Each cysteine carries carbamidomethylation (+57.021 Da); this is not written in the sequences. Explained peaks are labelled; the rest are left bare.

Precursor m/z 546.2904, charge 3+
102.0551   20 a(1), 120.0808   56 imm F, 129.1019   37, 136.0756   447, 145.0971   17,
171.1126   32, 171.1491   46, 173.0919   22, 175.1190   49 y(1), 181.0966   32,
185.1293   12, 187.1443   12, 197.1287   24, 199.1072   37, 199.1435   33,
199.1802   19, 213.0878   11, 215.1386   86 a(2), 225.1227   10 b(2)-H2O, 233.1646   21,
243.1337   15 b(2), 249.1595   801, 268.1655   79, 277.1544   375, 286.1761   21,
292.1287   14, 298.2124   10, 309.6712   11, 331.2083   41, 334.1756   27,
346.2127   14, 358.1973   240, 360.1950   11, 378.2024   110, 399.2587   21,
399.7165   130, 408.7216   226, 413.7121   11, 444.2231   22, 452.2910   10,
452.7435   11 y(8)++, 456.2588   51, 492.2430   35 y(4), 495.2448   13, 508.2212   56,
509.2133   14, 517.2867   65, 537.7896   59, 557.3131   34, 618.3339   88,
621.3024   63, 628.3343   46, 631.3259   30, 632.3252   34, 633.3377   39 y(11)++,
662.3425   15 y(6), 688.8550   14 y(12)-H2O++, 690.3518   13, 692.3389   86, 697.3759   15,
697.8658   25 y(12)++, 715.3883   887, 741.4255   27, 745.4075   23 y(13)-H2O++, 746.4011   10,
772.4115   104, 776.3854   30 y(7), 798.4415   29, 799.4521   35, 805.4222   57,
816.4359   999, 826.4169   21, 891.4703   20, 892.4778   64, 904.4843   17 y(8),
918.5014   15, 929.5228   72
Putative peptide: ELETFIKNGIESTR, 90%
Precursor error: +1.6 ppm; Explained intensity: 7%; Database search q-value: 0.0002; Residues whose order the peaks leave open: E1-L2, T4-I6, G9-I10, E11-T13
Likely co-fragmented peptide: ATILALGEM[Oxidation]R (2+, m/z 545.80): 173.09 (b(2)), 286.18 (b(3)), 399.26 (b(4)), 508.22 (y(4)), 621.30 (y(5)), 692.34 (y(6)), 805.42 (y(7)), 918.50 (y(8))

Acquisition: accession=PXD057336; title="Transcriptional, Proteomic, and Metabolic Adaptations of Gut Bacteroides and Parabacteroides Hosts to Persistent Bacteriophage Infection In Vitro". Pellets and lyophilized supernatants were lysed in SDS/TEAB, reduced with DTT, alkylated with IAA and trypsin-digested on S-Trap columns. 1D nanoLC-MS/MS ran on a 75 cm C18 column with a 140 min gradient on an Orbitrap Exploris 480, top-15 DDA. Proteins were cut into peptides with trypsin. The spectra come from Orbitrap Exploris 480, and fragmentation was by HCD.